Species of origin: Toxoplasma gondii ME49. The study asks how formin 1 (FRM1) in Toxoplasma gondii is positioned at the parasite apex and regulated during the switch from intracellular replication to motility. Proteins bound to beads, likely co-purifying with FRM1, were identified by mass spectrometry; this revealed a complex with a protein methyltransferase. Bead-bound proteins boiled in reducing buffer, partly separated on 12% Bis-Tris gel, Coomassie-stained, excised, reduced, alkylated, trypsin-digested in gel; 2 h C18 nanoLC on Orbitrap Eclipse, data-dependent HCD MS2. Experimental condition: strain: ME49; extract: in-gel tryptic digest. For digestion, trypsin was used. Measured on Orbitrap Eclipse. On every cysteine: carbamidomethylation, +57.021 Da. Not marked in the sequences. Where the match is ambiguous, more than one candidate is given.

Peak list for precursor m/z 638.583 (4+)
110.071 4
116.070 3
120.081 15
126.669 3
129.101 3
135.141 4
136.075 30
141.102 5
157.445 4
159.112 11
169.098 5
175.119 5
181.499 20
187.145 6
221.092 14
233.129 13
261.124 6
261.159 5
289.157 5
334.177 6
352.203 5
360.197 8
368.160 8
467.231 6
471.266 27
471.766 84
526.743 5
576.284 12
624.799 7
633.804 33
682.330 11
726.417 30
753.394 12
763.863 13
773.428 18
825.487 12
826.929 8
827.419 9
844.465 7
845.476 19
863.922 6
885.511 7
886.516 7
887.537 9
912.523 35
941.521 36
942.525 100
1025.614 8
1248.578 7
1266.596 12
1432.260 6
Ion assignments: y6 at 726.417, y7 at 825.487, y8 at 912.523, y9 at 1025.614, b3 at 352.203, b10++ at 576.284, b11 at 1266.596, b11++ at 633.804, b12++ at 682.330, b13++ at 763.863, b15++ at 863.922, y1-H2O at 129.101, b6-H2O++ at 360.197, b11-H2O at 1248.578, b11-H2O++ at 624.799, a2 at 187.145, int GYF at 368.160, int VGYF at 467.231, Imm-H at 110.071, Imm-F at 120.081, Imm-Y at 136.075
Putative peptide: TLHEKQDEVADPYLSVGYFVLK
Assignment confidence: 0.90
Competing matches: n/a
Theoretical neutral mass: 2550.3006 Da; Matched intensity: 37%; Backbone bonds with an ion: 8 of 21; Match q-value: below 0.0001; Protein: Peptidase M16 inactive domain-containing protein (TGME49_227948, S8G6E0); Position in protein: 856-877; Neutral mass: 2550.303 Da; Stretches of unproven order: T1-H3, E4-A10, G17-K22